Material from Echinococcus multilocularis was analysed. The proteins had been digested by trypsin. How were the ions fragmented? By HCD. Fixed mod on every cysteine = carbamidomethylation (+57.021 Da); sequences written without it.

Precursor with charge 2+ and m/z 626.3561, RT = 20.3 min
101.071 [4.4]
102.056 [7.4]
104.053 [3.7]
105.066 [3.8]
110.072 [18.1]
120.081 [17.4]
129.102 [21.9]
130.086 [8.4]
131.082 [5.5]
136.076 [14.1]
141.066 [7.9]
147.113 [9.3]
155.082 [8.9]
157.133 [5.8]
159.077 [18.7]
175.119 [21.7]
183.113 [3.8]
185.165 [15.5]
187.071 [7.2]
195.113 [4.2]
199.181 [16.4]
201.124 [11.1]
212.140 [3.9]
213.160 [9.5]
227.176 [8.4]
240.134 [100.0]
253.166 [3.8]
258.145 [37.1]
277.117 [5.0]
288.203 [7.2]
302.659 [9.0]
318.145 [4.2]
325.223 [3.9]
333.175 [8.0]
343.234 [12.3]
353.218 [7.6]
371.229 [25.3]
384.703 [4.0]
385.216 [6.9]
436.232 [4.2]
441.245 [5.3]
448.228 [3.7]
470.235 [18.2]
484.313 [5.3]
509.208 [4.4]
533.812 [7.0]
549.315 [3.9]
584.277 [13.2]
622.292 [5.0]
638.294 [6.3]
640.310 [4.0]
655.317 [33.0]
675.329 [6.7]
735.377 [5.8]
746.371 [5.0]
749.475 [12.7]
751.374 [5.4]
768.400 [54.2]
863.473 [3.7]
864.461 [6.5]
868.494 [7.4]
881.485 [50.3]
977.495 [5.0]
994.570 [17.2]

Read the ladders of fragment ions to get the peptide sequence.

The precursor has m/z 626.3561 and charge 2+, which gives a neutral mass of 1250.698 Da.

Here is the y series, read from the C-terminus and starting from water plus a proton (19.018):
y1 147.113: +128.095 = K
y 333.175: +186.062 = a gap that could be W, or A + D, or E + G
y 470.235: +137.060 = H
y 584.277: +114.042 = N
y 655.317: +71.040 = A
y 768.400: +113.083 = L/I
y 881.485: +113.085 = L/I
y 994.570: +113.085 = L/I
From the last y ion up to MH+: 257.13 = a gap that could be A + W, or E + K, or R + T

b ions read from the N-terminal end; the starting point is a proton (1.007):
b2 159.077: +158.070 = a gap that could be A + S, or G + T
b3 258.145: +99.068 = V
b4 371.229: +113.084 = L/I
b5 484.313: +113.084 = L/I

Partial sequence: [158.070]VLLLANH[186.062]K. Mass does not tell L from I, so L stands for either.

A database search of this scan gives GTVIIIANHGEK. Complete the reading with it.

158.070 = GT (calculated 158.069)
186.062 = GE (calculated 186.064)
Its calculated mass is 1250.698 Da, and the precursor gives 1250.698.

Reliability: 99%
Assigned peaks: immonium E at 102.056 | immonium H at 110.072 | y1-H2O at 129.102 | y1-NH3 at 130.086 | a2 at 131.082 | b2-H2O at 141.066 | y1 at 147.113 | b2 at 159.077 | internal TV-H2O at 183.113 | internal VI-CO at 185.165 | internal GE at 187.071 | internal II-CO at 199.181 | internal TV at 201.124 | internal VI at 213.160 | internal II at 227.176 | b3-H2O at 240.134 | b3 at 258.145 | y3 at 333.175 | a4 at 343.234 | b4-H2O at 353.218 | b4 at 371.229 | y7++ at 384.703 | internal IANH at 436.232 | y8++ at 441.245 | y4 at 470.235 | b5 at 484.313 | y5 at 584.277 | y6-NH3 at 638.294 | y6 at 655.317 | y7-NH3 at 751.374 | y7 at 768.400 | y8-H2O at 863.473 | y8-NH3 at 864.461 | y8 at 881.485 | y9 at 994.570